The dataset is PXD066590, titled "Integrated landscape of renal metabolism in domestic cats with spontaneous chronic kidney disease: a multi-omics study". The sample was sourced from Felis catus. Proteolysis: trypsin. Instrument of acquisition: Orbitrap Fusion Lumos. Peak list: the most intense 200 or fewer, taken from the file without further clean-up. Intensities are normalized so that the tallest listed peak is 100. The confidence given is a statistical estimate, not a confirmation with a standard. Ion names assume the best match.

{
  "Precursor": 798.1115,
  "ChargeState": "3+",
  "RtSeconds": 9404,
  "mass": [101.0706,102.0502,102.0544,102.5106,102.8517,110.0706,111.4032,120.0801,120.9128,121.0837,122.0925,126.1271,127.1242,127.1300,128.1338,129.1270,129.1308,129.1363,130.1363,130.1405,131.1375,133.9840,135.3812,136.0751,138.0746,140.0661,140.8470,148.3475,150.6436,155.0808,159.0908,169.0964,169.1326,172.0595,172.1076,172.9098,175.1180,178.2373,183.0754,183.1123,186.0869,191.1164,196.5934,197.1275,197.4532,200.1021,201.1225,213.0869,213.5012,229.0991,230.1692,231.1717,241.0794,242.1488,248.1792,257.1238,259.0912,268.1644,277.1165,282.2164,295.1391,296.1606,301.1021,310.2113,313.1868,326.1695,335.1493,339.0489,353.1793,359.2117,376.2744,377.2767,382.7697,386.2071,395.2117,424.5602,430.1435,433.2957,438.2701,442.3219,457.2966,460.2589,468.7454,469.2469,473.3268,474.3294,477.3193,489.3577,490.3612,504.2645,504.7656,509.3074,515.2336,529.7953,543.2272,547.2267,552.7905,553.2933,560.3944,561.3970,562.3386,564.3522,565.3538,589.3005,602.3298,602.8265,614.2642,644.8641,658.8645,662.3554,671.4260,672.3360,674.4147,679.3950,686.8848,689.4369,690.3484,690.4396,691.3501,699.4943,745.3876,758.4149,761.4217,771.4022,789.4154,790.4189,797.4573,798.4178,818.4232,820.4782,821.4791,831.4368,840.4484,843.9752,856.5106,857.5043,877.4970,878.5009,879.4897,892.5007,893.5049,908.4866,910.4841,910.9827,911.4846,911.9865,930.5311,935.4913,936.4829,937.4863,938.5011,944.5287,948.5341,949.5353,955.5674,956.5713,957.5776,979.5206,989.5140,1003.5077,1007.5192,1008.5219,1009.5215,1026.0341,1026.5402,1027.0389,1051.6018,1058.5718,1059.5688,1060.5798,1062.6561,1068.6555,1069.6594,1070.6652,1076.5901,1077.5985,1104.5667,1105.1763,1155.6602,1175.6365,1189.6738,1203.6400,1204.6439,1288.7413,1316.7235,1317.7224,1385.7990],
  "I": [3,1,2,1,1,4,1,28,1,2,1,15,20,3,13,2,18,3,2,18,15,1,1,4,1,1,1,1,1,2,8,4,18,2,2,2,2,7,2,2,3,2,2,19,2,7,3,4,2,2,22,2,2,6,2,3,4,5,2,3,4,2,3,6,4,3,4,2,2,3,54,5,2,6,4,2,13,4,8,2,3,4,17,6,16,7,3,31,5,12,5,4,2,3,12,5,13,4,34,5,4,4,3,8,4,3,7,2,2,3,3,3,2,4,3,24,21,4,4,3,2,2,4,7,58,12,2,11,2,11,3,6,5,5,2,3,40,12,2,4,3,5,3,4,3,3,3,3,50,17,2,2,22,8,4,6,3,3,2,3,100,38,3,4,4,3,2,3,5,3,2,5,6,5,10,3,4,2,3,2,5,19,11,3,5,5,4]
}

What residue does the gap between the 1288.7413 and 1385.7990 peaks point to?
The peaks are 97.0577 apart, matching proline (P) with residue mass 97.0528.

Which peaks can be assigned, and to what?
y1: 376.2744
y2: 489.3577
y3: 560.3944
y4: 689.4369
y5: 820.4782
y6: 877.4970
y7: 948.5341
y8: 1076.5901
y9: 1189.6738
y10: 1288.7413
y11: 1385.7990
b1: 359.2117
b2: 460.2589
b3: 589.3005
b4: 690.3484
b5: 789.4154
b6: 936.4829
b7: 1007.5192
b8: 1104.5667
b9: 1203.6400
b10: 1316.7235
y4-H2O: 671.4260
y7-H2O: 930.5311
y8-H2O: 1058.5718
y8-NH3: 1059.5688
y8-H2O++: 529.7953
b4-H2O: 672.3360
b5-H2O: 771.4022
b7-H2O: 989.5140
a4: 662.3554
a5: 761.4217
a6: 908.4866
a7: 979.5206
AP internal: 169.0964
PV-CO internal: 169.1326
QA-CO internal: 172.1076
TV-H2O internal: 183.1123
PV internal: 197.1275
QA internal: 200.1021
TV internal: 201.1225
IQ internal: 242.1488
QAG internal: 257.1238
APV internal: 268.1644
PVI internal: 310.2113
IQA internal: 313.1868
PVIQ internal: 438.2701
PVIQA internal: 509.3074
immonium Q: 101.0706
immonium E: 102.0544
immonium F: 120.0801
cleaved tag: 230.1692
reporter: 126.1271
reporter: 127.1242
reporter: 127.1300
reporter: 128.1338
reporter: 129.1270
reporter: 129.1308
reporter: 129.1363
reporter: 130.1363
reporter: 130.1405
reporter: 131.1375
immonium F isotope: 121.0837
cleaved tag isotope: 231.1717
y1 isotope: 377.2767
y2 isotope: 490.3612
y3 isotope: 561.3970
y4 isotope: 690.4396
b4 isotope: 691.3501
b5 isotope: 790.4189
y5 isotope: 821.4791
y6 isotope: 878.5009
b6 isotope: 937.4863
y7 isotope: 949.5353
b7 isotope: 1008.5219
b7 2nd isotope: 1009.5215
y8-NH3 isotope: 1060.5798
y8 isotope: 1077.5985
b9 isotope: 1204.6439
b10 isotope: 1317.7224

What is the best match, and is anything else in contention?
(+229.16)-ETETVFAPVIQAGMEALK(+229.16)
Confidence: almost certain, 99%

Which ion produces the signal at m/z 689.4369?
mz=689.4369; ion=y4; description=the last 4 residues (EALK), charge 1+

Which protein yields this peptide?
SEC24 homolog C, COPII coat complex component (SEC24C, A0ABI7ZV11), residues 639 to 656.

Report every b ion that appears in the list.
b1, b2, b3, b4, b5, b6, b7, b8, b9 and b10.

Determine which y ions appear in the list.
y1, y2, y3, y4, y5, y6, y7, y8, y9, y10 and y11.